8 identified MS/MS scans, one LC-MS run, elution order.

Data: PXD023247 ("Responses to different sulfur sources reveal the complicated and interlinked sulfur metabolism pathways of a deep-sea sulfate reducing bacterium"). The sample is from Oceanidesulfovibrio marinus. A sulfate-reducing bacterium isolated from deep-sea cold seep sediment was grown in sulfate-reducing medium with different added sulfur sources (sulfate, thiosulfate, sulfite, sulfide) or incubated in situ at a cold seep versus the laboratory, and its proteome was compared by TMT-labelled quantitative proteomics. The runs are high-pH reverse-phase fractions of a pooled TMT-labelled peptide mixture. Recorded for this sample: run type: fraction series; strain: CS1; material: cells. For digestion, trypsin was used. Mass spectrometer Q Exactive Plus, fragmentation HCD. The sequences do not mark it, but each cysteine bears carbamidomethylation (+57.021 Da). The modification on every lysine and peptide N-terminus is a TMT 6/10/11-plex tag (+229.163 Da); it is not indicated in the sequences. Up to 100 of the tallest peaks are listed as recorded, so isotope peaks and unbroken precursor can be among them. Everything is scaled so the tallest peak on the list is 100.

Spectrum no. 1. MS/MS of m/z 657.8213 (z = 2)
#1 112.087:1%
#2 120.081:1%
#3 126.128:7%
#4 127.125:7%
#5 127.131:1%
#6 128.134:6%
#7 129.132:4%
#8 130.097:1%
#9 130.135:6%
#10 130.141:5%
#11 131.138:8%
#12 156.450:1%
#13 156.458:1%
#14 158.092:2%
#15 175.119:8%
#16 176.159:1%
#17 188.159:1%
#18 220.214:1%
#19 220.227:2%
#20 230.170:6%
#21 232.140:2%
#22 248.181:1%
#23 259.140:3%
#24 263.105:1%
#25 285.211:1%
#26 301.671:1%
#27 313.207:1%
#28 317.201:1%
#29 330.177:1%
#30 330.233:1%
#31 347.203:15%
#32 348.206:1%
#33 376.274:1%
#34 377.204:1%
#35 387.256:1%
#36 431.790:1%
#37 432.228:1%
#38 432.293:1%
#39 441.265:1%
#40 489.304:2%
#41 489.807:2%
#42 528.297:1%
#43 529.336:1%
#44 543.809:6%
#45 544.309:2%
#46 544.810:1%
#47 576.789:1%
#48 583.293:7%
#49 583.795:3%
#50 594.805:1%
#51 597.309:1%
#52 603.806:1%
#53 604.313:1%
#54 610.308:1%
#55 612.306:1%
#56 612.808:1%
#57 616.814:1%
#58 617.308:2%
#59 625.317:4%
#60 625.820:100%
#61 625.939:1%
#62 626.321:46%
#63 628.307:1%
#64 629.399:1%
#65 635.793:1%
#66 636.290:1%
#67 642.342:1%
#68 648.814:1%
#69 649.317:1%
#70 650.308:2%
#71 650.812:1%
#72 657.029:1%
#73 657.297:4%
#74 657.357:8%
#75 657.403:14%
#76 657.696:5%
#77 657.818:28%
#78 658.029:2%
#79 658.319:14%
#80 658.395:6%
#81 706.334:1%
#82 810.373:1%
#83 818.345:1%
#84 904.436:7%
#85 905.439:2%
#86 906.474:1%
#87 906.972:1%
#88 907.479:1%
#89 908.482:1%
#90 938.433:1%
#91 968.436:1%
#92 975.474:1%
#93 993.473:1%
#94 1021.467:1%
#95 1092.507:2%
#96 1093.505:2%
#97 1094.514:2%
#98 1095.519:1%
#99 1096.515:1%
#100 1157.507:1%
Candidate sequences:
  M(ox)QSNFDATR - 90%
Formula: C51[13C]4H88N15[15N]O19S
Calculated mass: 1313.6237 Da
Share of listed intensity explained: 71%
Species: Oceanidesulfovibrio marinus
Order not fixed by the main ion series: S3-N4, F5-D6, A7-T8
Explained peaks: 625.820 is p-CH4SO²⁺ | 626.321 is p-CH4SO²⁺ isotope | 657.818 is p²⁺ | 347.203 is y3 | 658.319 is p²⁺ isotope | 175.119 is y1 | 131.138 is reporter | 904.436 is b6-CH4SO | 126.128 is reporter | 127.125 is reporter | 130.135 is reporter | 128.134 is reporter | 230.170 is whole tag | 130.141 is reporter | 129.132 is reporter | 259.140 is y2-NH3 | 158.092 is y1-NH3 | 905.439 is b6-CH4SO isotope | 968.436 is b6 | 348.206 is y3 isotope | 975.474 is b7-CH4SO | 938.433 is y8 | 1021.467 is b7-H2O | 377.204 is b1 | 112.087 is immonium R-NH3 | 642.342 is b4-CH4SO | 648.814 is p-H2O²⁺ | 810.373 is y7 | 330.177 is y3-NH3 | 127.131 is reporter | 441.265 is b2-CH4SO | 120.081 is immonium F | 706.334 is b4 | 649.317 is p-H2O²⁺ isotope | 528.297 is b3-CH4SO

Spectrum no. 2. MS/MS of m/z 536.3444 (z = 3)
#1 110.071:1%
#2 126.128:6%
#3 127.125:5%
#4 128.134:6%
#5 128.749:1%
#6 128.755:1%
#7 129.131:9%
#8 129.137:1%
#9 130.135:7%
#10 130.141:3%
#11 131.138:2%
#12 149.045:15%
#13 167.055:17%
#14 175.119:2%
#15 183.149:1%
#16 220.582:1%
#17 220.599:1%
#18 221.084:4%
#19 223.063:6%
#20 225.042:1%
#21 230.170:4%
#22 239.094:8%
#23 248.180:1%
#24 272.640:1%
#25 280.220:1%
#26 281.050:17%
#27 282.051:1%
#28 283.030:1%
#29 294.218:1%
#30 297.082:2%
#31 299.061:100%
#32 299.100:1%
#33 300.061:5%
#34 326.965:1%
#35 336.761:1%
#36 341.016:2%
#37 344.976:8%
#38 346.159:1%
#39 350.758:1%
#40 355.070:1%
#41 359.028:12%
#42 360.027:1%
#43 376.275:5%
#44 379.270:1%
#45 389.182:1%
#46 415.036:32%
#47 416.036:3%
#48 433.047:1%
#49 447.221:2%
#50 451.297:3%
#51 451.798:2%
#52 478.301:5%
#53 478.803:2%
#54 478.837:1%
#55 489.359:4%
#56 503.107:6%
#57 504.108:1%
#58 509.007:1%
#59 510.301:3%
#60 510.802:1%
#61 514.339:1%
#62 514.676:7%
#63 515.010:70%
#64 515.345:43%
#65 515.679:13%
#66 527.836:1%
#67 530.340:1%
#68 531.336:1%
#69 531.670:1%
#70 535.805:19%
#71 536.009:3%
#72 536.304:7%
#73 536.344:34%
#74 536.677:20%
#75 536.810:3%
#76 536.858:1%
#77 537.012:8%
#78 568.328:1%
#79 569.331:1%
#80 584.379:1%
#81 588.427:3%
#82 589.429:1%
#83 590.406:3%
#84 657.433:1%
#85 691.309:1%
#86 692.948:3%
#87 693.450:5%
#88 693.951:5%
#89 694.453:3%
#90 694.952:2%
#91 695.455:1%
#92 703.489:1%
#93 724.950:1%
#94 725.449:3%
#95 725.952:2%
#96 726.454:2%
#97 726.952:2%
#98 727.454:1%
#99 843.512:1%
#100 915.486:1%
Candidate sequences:
  KLGM(ox)DVIK - 90%
Formula: C64[13C]12H134N13[15N]3O18S
Calculated mass: 1606.0096 Da
Share of listed intensity explained: 42%
Order not fixed by the main ion series: M4-D5
Explained peaks: 515.010 is p-CH4SO³⁺ | 515.345 is p-CH4SO³⁺ isotope | 536.344 is p³⁺ | 536.677 is p³⁺ isotope | 515.679 is p-CH4SO³⁺ 2nd isotope | 129.131 is reporter | 537.012 is p³⁺ 2nd isotope | 130.135 is reporter | 128.134 is reporter | 126.128 is reporter | 376.275 is y1 | 127.125 is reporter | 230.170 is whole tag | 489.359 is y2 | 588.427 is y3 | 510.301 is b5²⁺ | 130.141 is reporter | 131.138 is reporter | 350.758 is b2²⁺ | 294.218 is b1²⁺ | 510.802 is b5²⁺ isotope | 843.512 is y6-CH4SO | 379.270 is b3²⁺ | 589.429 is y3 isotope | 530.340 is p-H2O³⁺ | 129.137 is reporter

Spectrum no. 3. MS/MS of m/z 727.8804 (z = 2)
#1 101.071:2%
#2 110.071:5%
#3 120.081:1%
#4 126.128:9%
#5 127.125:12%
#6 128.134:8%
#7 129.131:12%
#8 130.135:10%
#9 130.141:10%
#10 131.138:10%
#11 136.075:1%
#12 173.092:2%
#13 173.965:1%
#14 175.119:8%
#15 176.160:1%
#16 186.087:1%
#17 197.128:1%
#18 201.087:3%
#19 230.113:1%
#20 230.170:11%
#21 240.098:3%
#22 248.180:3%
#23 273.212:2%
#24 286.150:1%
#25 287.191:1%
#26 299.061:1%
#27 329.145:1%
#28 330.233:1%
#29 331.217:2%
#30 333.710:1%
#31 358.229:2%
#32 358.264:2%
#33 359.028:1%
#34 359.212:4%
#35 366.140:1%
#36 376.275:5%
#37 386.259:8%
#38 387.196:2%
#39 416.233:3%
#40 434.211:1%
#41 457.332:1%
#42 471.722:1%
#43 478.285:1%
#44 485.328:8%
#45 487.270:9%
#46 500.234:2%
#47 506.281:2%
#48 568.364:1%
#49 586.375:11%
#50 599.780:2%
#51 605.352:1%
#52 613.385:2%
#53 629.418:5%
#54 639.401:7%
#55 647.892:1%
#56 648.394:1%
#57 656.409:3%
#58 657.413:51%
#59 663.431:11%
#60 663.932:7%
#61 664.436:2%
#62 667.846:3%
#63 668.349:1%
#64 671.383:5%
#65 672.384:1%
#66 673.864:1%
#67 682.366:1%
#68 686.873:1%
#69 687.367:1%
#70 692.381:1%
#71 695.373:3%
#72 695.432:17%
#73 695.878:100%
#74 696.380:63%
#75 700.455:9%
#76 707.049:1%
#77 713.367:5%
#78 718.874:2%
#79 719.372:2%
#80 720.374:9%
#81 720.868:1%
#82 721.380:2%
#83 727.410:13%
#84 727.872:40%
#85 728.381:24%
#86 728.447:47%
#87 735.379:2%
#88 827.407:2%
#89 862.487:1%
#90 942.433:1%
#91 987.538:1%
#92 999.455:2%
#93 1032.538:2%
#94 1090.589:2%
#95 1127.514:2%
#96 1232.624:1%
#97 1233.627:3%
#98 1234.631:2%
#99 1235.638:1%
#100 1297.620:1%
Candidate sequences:
  EFVDM(ox)IATQR - 90%
Formula: C60[13C]4H104N15[15N]O20S
Calculated mass: 1453.7438 Da
Share of listed intensity explained: 45%
Species: Oceanidesulfovibrio marinus
Order not fixed by the main ion series: M5-Q9
Explained peaks: 695.878 is p-CH4SO²⁺ | 696.380 is p-CH4SO²⁺ isotope | 127.125 is reporter | 129.131 is reporter | 230.170 is whole tag | 130.141 is reporter | 131.138 is reporter | 130.135 is reporter | 720.374 is b4 | 126.128 is reporter | 175.119 is y1 | 128.134 is reporter | 671.383 is y6-CH4SO | 359.212 is b1 | 718.874 is p-H2O²⁺ | 506.281 is b2 | 721.380 is b4 isotope | 719.372 is p-H2O²⁺ isotope | 101.071 is immonium Q | 1032.538 is y9-CH4SO | 331.217 is a1 | 735.379 is y6 | 387.196 is y3-NH3 | 120.081 is immonium F | 605.352 is b3 | 286.150 is y2-NH3 | 987.538 is b7-CH4SO | 692.381 is a4 | 672.384 is y6-CH4SO isotope | 478.285 is a2

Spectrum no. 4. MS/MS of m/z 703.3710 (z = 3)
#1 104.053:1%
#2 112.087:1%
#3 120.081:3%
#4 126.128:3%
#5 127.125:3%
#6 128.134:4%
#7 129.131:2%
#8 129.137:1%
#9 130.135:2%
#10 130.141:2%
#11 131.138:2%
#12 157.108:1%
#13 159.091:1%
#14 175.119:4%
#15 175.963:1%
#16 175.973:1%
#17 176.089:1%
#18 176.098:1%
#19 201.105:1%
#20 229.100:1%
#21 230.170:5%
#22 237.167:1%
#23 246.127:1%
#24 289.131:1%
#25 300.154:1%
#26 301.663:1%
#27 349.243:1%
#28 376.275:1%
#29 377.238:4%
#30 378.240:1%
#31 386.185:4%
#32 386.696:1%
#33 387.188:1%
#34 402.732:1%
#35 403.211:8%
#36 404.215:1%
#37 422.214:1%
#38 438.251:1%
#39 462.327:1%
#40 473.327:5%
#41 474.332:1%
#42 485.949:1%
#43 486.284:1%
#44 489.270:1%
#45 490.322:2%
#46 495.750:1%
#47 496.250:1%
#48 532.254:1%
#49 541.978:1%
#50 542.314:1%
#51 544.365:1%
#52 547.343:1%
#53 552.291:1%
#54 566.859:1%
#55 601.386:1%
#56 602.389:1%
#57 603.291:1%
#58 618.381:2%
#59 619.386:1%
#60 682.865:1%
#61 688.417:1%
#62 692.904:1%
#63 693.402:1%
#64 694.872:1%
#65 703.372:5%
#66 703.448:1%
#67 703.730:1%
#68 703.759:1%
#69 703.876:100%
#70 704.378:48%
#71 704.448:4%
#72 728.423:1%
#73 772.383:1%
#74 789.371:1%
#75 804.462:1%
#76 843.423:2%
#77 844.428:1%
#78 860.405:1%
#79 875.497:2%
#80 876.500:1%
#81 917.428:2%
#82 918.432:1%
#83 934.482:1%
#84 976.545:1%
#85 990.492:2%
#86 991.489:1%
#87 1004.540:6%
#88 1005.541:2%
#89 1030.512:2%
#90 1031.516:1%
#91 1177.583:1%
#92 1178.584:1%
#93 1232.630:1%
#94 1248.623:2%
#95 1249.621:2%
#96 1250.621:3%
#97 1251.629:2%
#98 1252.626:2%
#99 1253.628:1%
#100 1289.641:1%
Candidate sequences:
  VCPEGAFLADMSGAPK - 99%
Formula: C87[13C]8H152N20[15N]2O27S2
Calculated mass: 2107.0848 Da
Share of listed intensity explained: 18%
Order not fixed by the main ion series: V1-C2, P3-G5, L8-A9
Explained peaks: 703.372 is p³⁺ | 473.327 is y2 | 230.170 is whole tag | 128.134 is reporter | 126.128 is reporter | 127.125 is reporter | 120.081 is immonium F | 130.135 is reporter | 131.138 is reporter | 130.141 is reporter | 843.423 is b6 | 129.131 is reporter | 990.492 is b7 | 601.386 is y4 | 474.332 is y2 isotope | 688.417 is y5 | 991.489 is b7 isotope | 844.428 is b6 isotope | 1289.641 is b10 | 104.053 is immonium M | 376.275 is y1 | 772.383 is b5 | 129.137 is reporter | 602.389 is y4 isotope | 544.365 is y3 | 934.482 is y7 | 489.270 is b2 | 237.167 is y2²⁺
Likely interfering peptide: FIGAWAEPMR [z=2] - 175.119 is y1 | 403.211 is y3 | 490.322 is b2 | 532.254 is y4 | 547.343 is b3 | 603.291 is y5 | 618.381 is b4 | 789.371 is y6 | 804.462 is b5 | 860.405 is y7 | 875.497 is b6 | 917.428 is y8 | 1004.540 is b7 | 1030.512 is y9 | 1232.630 is b9

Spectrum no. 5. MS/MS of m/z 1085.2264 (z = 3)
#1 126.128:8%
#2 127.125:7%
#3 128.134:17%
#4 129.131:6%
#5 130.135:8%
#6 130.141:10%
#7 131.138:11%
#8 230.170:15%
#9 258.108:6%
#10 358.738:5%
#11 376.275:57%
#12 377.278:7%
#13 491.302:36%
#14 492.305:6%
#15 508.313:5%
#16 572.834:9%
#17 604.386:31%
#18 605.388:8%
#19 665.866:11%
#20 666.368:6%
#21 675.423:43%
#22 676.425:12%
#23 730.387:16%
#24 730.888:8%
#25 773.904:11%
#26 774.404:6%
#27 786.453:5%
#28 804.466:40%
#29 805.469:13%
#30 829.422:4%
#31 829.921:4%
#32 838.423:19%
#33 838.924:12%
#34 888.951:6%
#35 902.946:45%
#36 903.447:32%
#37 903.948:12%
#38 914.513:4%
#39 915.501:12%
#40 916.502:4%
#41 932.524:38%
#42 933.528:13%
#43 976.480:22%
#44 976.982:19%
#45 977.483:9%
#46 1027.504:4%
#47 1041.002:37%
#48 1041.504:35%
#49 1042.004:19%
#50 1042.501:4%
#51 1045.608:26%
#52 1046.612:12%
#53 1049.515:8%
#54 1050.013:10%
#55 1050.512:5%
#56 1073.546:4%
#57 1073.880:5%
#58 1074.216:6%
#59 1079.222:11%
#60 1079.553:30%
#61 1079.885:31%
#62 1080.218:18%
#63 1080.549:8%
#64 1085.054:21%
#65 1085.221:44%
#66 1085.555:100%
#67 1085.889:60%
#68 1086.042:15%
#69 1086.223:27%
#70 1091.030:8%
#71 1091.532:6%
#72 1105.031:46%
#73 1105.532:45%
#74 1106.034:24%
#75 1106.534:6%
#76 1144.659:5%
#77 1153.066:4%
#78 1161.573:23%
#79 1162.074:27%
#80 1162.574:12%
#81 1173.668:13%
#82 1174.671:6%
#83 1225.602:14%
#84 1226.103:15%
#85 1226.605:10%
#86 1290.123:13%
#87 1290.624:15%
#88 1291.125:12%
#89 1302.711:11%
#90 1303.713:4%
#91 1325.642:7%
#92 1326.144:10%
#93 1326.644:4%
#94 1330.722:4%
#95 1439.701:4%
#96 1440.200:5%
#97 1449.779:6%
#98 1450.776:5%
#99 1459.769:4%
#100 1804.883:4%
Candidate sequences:
  KELGEEGEESEEFEQLQEALDK - 99%
Formula: C132[13C]12H228N29[15N]3O52
Calculated mass: 3252.6494 Da
Share of listed intensity explained: 94%
Species: Oceanidesulfovibrio marinus
Order not fixed by the main ion series: K1-E2, L3-E5, G7-E8
Explained peaks: 1085.555 is p³⁺ isotope | 1085.889 is p³⁺ 2nd isotope | 376.275 is y1 | 1105.031 is b15²⁺ | 902.946 is b12²⁺ | 1105.532 is b15²⁺ isotope | 1085.221 is p³⁺ | 675.423 is y4 | 804.466 is y5 | 932.524 is y6 | 1041.002 is b14²⁺ | 491.302 is y2 | 1041.504 is b14²⁺ isotope | 903.447 is b12²⁺ isotope | 1079.885 is p-NH3³⁺ isotope | 604.386 is y3 | 1079.553 is p-NH3³⁺ | 1086.223 is p³⁺ 3rd isotope | 1162.074 is b16²⁺ isotope | 1045.608 is y7 | 1106.034 is b15²⁺ 2nd isotope | 1161.573 is b16²⁺ | 976.480 is b13²⁺ | 838.423 is b11²⁺ | 976.982 is b13²⁺ isotope | 1042.004 is b14²⁺ 2nd isotope | 1080.218 is p-NH3³⁺ 2nd isotope | 128.134 is reporter | 730.387 is b9²⁺ | 1226.103 is b17²⁺ isotope | 1290.624 is b18²⁺ isotope | 230.170 is whole tag | 1225.602 is b17²⁺ | 805.469 is y5 isotope | 933.528 is y6 isotope | 1290.123 is b18²⁺ | 1173.668 is y8 | 1162.574 is b16²⁺ 2nd isotope | 915.501 is y6-NH3 | 903.948 is b12²⁺ 2nd isotope | 1046.612 is y7 isotope | 838.924 is b11²⁺ isotope | 1291.125 is b18²⁺ 2nd isotope | 676.425 is y4 isotope | 1079.222 is p-H2O³⁺ | 131.138 is reporter | 1302.711 is y9 | 665.866 is b8²⁺ | 773.904 is b10²⁺ | 130.141 is reporter | 1326.144 is b19²⁺ isotope | 1226.605 is b17²⁺ 2nd isotope | 572.834 is b6²⁺ | 977.483 is b13²⁺ 2nd isotope | 130.135 is reporter | 126.128 is reporter | 605.388 is y3 isotope | 1080.549 is p-NH3³⁺ 3rd isotope | 730.888 is b9²⁺ isotope | 377.278 is y1 isotope | 127.125 is reporter | 1325.642 is b19²⁺ | 492.305 is y2 isotope | 1449.779 is y10 | 1174.671 is y8 isotope | 774.404 is b10²⁺ isotope | 129.131 is reporter | 258.108 is int. EQ | 1106.534 is b15²⁺ 3rd isotope | 888.951 is y13-H2O²⁺ | 666.368 is b8²⁺ isotope | 1144.659 is b6 | 1440.200 is b21²⁺ isotope | 358.738 is b2²⁺ | 508.313 is b5²⁺ | 786.453 is y5-H2O | 1450.776 is y10 isotope | 1439.701 is b21²⁺ | 1303.713 is y9 isotope | 914.513 is y6-H2O | 1804.883 is b12 | 1326.644 is b19²⁺ 2nd isotope | 1330.722 is b8 | 916.502 is y6-NH3 isotope | 1042.501 is b14²⁺ 3rd isotope | 829.422 is b11-H2O²⁺ | 829.921 is b11-H2O²⁺ isotope | 1459.769 is b9

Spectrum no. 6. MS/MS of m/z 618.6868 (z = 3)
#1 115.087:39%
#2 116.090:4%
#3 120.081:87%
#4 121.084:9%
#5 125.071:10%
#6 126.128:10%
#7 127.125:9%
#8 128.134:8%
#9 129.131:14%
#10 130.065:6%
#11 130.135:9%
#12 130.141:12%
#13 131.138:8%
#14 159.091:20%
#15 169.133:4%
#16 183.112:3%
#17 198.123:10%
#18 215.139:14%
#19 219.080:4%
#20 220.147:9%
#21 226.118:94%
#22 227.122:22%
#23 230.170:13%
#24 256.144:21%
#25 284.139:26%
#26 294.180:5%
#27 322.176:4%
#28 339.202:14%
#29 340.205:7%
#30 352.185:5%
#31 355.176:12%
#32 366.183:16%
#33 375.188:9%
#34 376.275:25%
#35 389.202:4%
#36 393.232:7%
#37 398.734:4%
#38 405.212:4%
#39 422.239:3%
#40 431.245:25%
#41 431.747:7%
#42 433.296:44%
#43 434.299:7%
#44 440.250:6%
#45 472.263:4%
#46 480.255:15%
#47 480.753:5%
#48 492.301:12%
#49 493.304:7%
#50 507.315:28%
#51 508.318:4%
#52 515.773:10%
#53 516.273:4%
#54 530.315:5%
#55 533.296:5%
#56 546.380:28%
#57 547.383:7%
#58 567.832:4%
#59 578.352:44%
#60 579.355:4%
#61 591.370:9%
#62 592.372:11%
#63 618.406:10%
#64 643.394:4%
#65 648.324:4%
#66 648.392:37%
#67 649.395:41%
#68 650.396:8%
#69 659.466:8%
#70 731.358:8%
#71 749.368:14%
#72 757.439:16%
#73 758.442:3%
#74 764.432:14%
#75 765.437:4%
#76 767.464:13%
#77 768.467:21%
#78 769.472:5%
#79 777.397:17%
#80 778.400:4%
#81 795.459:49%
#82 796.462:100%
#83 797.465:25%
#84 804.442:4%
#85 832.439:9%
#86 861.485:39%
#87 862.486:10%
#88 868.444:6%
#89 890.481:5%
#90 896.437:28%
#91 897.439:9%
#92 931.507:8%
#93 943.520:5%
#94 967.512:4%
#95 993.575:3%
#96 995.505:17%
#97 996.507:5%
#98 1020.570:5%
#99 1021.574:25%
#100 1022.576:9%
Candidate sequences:
  YSPAEISAM(ox)ILGK - 90%
Formula: C78[13C]8H142N16[15N]2O24S
Calculated mass: 1853.0374 Da
Share of listed intensity explained: 17%
Species: Oceanidesulfovibrio marinus
Order not fixed by the main ion series: S2-E5, S7-M9
Explained peaks: 433.296 is y2 | 546.380 is y3 | 376.275 is y1 | 777.397 is b5 | 129.131 is reporter | 230.170 is whole tag | 130.141 is reporter | 862.486 is a6 | 126.128 is reporter | 127.125 is reporter | 130.135 is reporter | 659.466 is y4 | 131.138 is reporter | 128.134 is reporter | 434.299 is y2 isotope | 393.232 is b1 | 547.383 is y3 isotope | 890.481 is b6 | 778.400 is b5 isotope

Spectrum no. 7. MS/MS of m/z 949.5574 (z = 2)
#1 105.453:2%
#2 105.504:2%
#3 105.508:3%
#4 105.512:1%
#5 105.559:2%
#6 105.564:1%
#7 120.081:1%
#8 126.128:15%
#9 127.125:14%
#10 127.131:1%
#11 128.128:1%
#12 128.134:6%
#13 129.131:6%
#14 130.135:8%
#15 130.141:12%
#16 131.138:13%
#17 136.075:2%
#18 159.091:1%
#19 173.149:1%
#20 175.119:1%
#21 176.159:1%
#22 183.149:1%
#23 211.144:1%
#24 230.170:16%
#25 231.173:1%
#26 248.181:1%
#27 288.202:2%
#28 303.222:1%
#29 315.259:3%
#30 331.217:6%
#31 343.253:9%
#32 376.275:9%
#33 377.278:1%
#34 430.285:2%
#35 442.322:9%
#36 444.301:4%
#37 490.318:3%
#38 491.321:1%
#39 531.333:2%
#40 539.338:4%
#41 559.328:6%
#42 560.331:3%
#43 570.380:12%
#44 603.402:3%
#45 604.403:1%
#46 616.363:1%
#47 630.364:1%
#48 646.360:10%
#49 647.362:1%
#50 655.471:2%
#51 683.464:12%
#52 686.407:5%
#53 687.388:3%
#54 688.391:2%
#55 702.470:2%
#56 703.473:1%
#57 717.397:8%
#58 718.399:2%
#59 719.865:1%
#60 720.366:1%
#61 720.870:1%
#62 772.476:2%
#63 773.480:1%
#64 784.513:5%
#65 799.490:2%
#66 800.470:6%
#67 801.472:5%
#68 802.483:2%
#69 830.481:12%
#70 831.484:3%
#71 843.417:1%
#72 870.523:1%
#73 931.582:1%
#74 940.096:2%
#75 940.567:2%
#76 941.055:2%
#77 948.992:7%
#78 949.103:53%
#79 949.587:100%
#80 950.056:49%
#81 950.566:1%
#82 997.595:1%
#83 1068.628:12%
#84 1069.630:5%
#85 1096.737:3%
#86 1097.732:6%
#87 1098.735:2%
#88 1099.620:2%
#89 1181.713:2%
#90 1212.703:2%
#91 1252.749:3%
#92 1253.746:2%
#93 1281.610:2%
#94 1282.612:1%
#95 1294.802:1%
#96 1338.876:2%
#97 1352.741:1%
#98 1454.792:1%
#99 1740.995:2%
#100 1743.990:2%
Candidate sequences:
  TLSDALPTAIFYK - 99%
Formula: C84[13C]8H146N16[15N]2O24
Calculated mass: 1897.0966 Da
Share of listed intensity explained: 35%
Order not fixed by the main ion series: P7-T8
Explained peaks: 230.170 is whole tag | 126.128 is reporter | 127.125 is reporter | 131.138 is reporter | 830.481 is b6 | 1068.628 is y7 | 130.141 is reporter | 646.360 is b4 | 376.275 is y1 | 717.397 is b5 | 130.135 is reporter | 128.134 is reporter | 129.131 is reporter | 331.217 is b1 | 686.407 is y3 | 1069.630 is y7 isotope | 444.301 is b2 | 539.338 is y2 | 1252.749 is y9 | 831.484 is b6 isotope | 799.490 is y4 | 802.483 is a6 | 136.075 is immonium Y | 531.333 is b3 | 1181.713 is y8 | 718.399 is b5 isotope | 1253.746 is y9 isotope | 1099.620 is b9 | 1212.703 is b10 | 647.362 is b4 isotope | 120.081 is immonium F | 377.278 is y1 isotope | 303.222 is a1 | 231.173 is whole tag isotope | 870.523 is y5 | 128.128 is reporter | 127.131 is reporter
Likely interfering peptide: TLDAGLPVVVVINK [z=2] - 490.318 is y2 | 559.328 is b3 | 603.402 is y3 | 630.364 is b4 | 687.388 is b5 | 702.470 is y4 | 800.470 is b6

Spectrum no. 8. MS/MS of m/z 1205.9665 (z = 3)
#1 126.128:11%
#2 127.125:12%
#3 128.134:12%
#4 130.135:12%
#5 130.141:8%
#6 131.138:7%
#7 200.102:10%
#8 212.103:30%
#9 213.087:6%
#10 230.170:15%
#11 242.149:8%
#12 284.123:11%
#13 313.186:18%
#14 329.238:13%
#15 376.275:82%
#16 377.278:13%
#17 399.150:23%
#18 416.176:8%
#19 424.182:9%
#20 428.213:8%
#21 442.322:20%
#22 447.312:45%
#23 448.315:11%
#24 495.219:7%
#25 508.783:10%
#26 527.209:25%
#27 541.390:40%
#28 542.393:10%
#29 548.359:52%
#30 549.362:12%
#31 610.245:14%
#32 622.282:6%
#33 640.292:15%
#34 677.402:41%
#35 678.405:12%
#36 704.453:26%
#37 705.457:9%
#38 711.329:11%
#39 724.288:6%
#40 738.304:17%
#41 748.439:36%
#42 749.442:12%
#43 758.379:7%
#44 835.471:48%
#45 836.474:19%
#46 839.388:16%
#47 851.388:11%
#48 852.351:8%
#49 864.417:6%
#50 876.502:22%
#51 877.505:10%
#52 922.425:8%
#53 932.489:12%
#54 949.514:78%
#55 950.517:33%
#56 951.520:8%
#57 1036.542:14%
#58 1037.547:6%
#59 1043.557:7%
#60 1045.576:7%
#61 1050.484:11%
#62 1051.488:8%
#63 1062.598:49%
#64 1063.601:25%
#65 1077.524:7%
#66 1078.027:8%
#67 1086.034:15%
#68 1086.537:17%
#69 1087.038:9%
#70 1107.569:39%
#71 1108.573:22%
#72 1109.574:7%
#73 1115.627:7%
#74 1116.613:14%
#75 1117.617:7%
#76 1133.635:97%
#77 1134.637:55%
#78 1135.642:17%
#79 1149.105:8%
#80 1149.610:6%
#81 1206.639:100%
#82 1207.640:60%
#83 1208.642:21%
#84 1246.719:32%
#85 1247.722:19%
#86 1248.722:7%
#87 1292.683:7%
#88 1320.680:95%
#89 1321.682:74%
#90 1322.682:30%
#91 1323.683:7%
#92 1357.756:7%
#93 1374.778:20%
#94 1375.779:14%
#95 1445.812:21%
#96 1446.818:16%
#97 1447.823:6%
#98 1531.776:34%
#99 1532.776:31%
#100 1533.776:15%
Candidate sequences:
  VLVYGDCAVNPNPDADQLAQIALNSAETAK - 99%
Formula: C151[13C]8H257N39[15N]2O52S
Calculated mass: 3614.8656 Da
Share of listed intensity explained: 81%
Order not fixed by the main ion series: G5-D6, C7-A8, V9-N10, P11-N12, P13-L18
Explained peaks: 1133.635 is y9 | 1320.680 is b10 | 376.275 is y1 | 949.514 is y7 | 1321.682 is b10 isotope | 1134.637 is y9 isotope | 548.359 is y3 | 1062.598 is y8 | 835.471 is y6 | 447.312 is y2 | 677.402 is y4 | 541.390 is b3 | 1107.569 is b8 | 748.439 is y5 | 1531.776 is b12 | 950.517 is y7 isotope | 1246.719 is y10 | 1532.776 is b12 isotope | 212.103 is int. NP | 1322.682 is b10 2nd isotope | 704.453 is b4 | 1063.601 is y8 isotope | 527.209 is int. PDADQ | 399.150 is int. PDAD | 876.502 is b6 | 1108.573 is b8 isotope | 1445.812 is y12 | 1374.778 is y11 | 442.322 is b2 | 1247.722 is y10 isotope | 836.474 is y6 isotope | 313.186 is int. QLA | 1135.642 is y9 2nd isotope | 1446.818 is y12 isotope | 640.292 is int. PDADQL | 230.170 is whole tag | 1533.776 is b12 2nd isotope | 1116.613 is y9-NH3 | 610.245 is int. PNPDAD | 1375.779 is y11 isotope | 329.238 is b1 | 377.278 is y1 isotope | 549.362 is y3 isotope | 749.442 is y5 isotope | 127.125 is reporter | 130.135 is reporter | 128.134 is reporter | 678.405 is y4 isotope | 932.489 is y7-NH3 | 284.123 is int. PDA | 126.128 is reporter | 448.315 is y2 isotope | 877.505 is b6 isotope | 542.393 is b3 isotope | 200.102 is int. AQ | 424.182 is int. PNPD | 705.457 is b4 isotope | 428.213 is int. ADQL | 951.520 is y7 2nd isotope | 242.149 is int. QL | 130.141 is reporter | 1045.576 is y8-NH3 | 1323.683 is b10 3rd isotope | 131.138 is reporter | 1115.627 is y9-H2O | 1117.617 is y9-NH3 isotope | 495.219 is int. PNPDA | 1292.683 is a10 | 1109.574 is b8 2nd isotope | 1248.722 is y10 2nd isotope | 1357.756 is y11-NH3 | 1447.823 is y12 2nd isotope | 213.087 is int. PD